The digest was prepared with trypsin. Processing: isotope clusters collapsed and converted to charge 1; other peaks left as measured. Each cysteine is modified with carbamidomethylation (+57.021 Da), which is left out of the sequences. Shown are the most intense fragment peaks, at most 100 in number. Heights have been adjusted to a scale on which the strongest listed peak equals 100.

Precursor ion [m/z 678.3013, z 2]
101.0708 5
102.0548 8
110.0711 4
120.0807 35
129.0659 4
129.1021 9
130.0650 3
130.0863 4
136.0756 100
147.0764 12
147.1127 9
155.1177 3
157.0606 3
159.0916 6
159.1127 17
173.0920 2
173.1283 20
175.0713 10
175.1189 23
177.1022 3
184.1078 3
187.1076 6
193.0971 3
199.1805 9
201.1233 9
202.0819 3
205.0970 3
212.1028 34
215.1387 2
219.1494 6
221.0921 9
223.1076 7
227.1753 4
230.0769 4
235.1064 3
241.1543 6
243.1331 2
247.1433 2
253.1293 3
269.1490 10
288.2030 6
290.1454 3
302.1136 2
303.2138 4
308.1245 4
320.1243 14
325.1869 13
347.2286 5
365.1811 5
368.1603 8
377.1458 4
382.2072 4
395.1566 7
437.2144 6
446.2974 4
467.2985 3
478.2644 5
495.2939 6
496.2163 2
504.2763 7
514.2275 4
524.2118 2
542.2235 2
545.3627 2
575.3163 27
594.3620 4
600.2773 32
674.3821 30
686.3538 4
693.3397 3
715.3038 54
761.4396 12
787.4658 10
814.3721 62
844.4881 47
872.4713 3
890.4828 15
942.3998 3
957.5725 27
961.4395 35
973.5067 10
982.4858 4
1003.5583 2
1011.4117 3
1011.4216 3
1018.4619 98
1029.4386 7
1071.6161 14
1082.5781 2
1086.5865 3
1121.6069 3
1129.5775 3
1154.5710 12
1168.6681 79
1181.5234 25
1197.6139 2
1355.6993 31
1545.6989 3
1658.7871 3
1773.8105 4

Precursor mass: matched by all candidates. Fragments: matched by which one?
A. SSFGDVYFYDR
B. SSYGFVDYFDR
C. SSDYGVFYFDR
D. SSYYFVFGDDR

Candidate B.

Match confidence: 99%
Fragment assignments: y1 +R (175.1189); y2 +D (290.1454); y3 +F (437.2144); y4 +Y (600.2773); y5 +D (715.3038); y6 +V (814.3721); y7 +F (961.4395); y8 +G (1018.4619); y9 +Y (1181.5234); b2 +SS (175.0713); b4 +YG (395.1566); b5 +F (542.2235); b2-H2O (157.0606); b3-H2O (320.1243); b4-H2O (377.1458); b5-H2O (524.2118); a2 (147.0764); a5 (514.2275); GF-CO internal (177.1022); YG-CO internal (193.0971); GF internal (205.0970); FV-CO internal (219.1494); YG internal (221.0921); FV internal (247.1433); SYG internal (308.1245); YGF internal (368.1603); immonium F (120.0807); immonium Y (136.0756)